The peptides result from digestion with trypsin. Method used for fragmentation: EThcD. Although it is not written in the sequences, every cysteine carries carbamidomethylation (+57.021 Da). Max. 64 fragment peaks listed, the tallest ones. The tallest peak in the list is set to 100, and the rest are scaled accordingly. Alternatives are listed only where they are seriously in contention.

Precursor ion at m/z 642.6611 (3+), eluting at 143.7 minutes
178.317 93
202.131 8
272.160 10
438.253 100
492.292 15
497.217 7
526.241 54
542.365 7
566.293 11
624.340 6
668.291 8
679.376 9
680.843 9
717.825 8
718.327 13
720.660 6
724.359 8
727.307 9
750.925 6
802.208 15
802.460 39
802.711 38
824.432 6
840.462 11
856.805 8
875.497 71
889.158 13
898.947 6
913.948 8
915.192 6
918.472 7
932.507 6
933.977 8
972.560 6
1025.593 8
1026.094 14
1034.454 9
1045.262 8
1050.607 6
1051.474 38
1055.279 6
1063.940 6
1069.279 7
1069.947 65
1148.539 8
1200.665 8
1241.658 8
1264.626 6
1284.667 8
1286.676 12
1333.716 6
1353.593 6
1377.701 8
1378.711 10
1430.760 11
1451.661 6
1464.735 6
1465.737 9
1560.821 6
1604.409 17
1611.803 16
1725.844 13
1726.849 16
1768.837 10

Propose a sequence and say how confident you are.
1) MFSNTEDLLPVISFNAK, 99%

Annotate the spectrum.
566.293  y5
679.376  y6
875.497  y8
438.253  y8^2
1560.821  y14
824.432  y15^2
202.131  z2
972.560  z9
1200.665  z11
1430.760  z13
1051.474  b9
497.217  c4
727.307  c6
1264.626  c11
1377.701  c12
1464.735  c13
1611.803  c14
1725.844  c15
1034.454  b9-17
1378.711  c12 iso1
1465.737  c13 iso1
1726.849  c15 iso1